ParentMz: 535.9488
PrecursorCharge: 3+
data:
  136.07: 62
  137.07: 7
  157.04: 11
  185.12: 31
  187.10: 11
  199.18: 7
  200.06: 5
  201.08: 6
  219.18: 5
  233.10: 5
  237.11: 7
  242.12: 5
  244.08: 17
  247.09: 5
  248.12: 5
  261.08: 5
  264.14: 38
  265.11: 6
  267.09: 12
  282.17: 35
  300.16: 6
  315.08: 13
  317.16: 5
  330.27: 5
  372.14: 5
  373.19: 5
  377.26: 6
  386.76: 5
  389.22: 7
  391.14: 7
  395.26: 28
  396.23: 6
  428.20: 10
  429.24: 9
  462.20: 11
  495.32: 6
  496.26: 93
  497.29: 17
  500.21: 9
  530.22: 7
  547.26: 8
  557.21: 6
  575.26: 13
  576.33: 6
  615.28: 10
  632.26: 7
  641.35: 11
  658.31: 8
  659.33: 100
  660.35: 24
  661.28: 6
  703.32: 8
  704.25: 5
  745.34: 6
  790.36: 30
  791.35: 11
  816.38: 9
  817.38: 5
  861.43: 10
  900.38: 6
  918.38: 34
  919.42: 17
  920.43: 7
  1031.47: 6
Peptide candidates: {"IADQFLGAMYTLPR(+10)": 0.99}
Modified residues: a heavy SILAC label on R14
Theoretical neutral mass: 1604.8260 Da
Precursor mass error: -0.9 ppm
Share of listed intensity explained: 71%
Protein match: Lysine-specific histone demethylase 1A (KDM1A, O60341)
Location: 825-838
Observed mass: 1604.825 Da
Identified fragments: {"136.07": "immonium Y", "157.04": "a2", "185.12": "y1 or b2", "264.14": "y2-H2O", "282.17": "y2", "300.16": "b3", "330.27": "y5 2+", "377.26": "y3-H2O", "395.26": "y3", "396.23": "y3 iso1", "428.20": "b4", "496.26": "y4", "497.29": "y4 iso1", "557.21": "b5-H2O", "575.26": "b5", "576.33": "b5 iso1", "641.35": "y5-H2O", "659.33": "y5", "660.35": "y5 iso1", "745.34": "b7", "790.36": "y6", "791.35": "y6 iso1", "816.38": "b8", "817.38": "b8 iso1", "861.43": "y7", "918.38": "y8", "919.42": "y8 iso1", "1031.47": "y9"}

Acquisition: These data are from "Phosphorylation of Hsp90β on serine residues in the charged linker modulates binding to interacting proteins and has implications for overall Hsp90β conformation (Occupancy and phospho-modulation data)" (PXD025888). The sample was prepared from Homo sapiens. Acquisition was done on Orbitrap Fusion. Fragments were measured at unit resolution, so match them within 0.5 m/z.